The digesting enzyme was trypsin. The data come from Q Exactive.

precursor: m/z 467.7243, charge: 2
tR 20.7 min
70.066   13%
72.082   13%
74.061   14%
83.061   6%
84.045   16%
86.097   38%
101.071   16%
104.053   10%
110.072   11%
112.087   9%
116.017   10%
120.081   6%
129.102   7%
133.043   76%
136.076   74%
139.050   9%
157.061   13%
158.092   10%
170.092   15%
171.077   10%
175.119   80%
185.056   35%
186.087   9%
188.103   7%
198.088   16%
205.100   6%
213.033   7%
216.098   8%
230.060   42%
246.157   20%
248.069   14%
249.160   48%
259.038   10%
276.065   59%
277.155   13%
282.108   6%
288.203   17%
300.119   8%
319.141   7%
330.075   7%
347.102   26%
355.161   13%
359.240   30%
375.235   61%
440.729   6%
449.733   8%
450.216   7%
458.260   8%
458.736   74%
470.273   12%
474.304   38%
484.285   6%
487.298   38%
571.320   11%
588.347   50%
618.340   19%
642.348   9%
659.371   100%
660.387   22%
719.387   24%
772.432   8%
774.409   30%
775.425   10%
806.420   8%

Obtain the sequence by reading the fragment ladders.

The precursor sits at m/z 467.7243 with charge 2+, so the neutral mass is 933.434 Da.

y series, C-terminal end first, starting from the mass of water plus a proton (19.018):
y1 175.119: +156.101 = R
y2 288.203: +113.084 = L/I
y3 375.235: +87.032 = S
y4 474.304: +99.069 = V
y5 588.347: +114.043 = N
y 774.409: +186.062 = a gap that fits W, or A + D, or E + G (order open)
Going from the last y ion to the whole peptide (MH+): 160.03 = C(+57.02)

b series (read from the N-terminus; start 1.007, a proton):
b2 276.065: +275.058 = a gap that fits C(+57.02) + D (order open)
b3 347.102: +71.037 = A

The complement of y 774.409 lies 115.03 from b 276.065: D

matched_peptide = C[Carbamidomethyl]DANVSLR; calculated_mass = 933.434 Da. The steps do not tell L from I, so the letters chosen there are not shown by the ladders.

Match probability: 99%
Peak annotations: [(175.119, "y(1)"), (133.043, "a(1)"), (375.235, "y(3)"), (276.065, "b(2)"), (588.347, "y(5)"), (474.304, "y(4)"), (86.097, "immonium L/I"), (774.409, "y(7)"), (347.102, "b(3)"), (288.203, "y(2)"), (248.069, "a(2)"), (72.082, "immonium V"), (571.320, "y(5)-NH3"), (158.092, "y(1)-NH3"), (186.087, "internal AN"), (112.087, "immonium R-NH3")]